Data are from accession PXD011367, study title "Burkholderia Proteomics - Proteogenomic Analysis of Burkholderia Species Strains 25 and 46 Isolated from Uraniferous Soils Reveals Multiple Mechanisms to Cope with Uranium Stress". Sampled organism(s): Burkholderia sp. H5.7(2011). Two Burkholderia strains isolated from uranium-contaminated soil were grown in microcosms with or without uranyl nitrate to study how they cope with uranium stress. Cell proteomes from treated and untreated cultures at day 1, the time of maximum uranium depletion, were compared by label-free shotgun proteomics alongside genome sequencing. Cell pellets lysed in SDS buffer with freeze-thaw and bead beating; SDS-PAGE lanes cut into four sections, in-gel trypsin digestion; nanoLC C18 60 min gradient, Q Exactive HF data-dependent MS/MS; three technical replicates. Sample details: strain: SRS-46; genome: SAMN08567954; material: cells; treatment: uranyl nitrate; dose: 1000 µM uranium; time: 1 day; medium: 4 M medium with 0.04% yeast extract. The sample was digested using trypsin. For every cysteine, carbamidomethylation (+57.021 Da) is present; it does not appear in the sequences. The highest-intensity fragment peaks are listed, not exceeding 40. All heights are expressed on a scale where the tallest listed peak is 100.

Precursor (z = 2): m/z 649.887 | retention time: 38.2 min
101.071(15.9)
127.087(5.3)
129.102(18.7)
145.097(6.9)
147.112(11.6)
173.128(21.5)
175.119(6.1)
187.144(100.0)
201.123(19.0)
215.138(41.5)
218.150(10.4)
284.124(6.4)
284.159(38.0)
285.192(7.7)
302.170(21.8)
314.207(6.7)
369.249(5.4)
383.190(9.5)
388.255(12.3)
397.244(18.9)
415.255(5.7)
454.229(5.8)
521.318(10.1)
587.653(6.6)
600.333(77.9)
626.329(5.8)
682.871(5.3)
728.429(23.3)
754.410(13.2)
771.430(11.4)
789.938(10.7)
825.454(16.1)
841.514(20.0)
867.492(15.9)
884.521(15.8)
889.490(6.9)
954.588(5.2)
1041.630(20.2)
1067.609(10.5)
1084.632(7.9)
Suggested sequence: TLSIIK[+43.0058]PDAVAK
Certainty: good
Also possible: none in contention
Mods: carbamylation on K6
Theoretical neutral mass: 1297.7606 Da
Cleavages seen: 8 of 11
Observed mass: 1297.759 Da
Fragment ions:
101.071(15.9) ?
127.087(5.3) ?
129.102(18.7) y1-18
145.097(6.9) ?
147.112(11.6) y1
173.128(21.5) ?
175.119(6.1) ?
187.144(100.0) a2
201.123(19.0) y2-17
215.138(41.5) b2
218.150(10.4) y2
284.124(6.4) PDA internal
284.159(38.0) b3-18
285.192(7.7) IK[+43.0058] internal
302.170(21.8) b3
314.207(6.7) LSI internal
369.249(5.4) ?
383.190(9.5) PDAV internal
388.255(12.3) y4
397.244(18.9) b4-18
415.255(5.7) b4
454.229(5.8) PDAVA internal
521.318(10.1) ?
587.653(6.6) ?
600.333(77.9) y6
626.329(5.8) ?
682.871(5.3) ?
728.429(23.3) ?
754.410(13.2) y7-17
771.430(11.4) y7
789.938(10.7) ?
825.454(16.1) ?
841.514(20.0) ?
867.492(15.9) y8-17
884.521(15.8) y8
889.490(6.9) ?
954.588(5.2) ?
1041.630(20.2) ?
1067.609(10.5) y10-17
1084.632(7.9) y10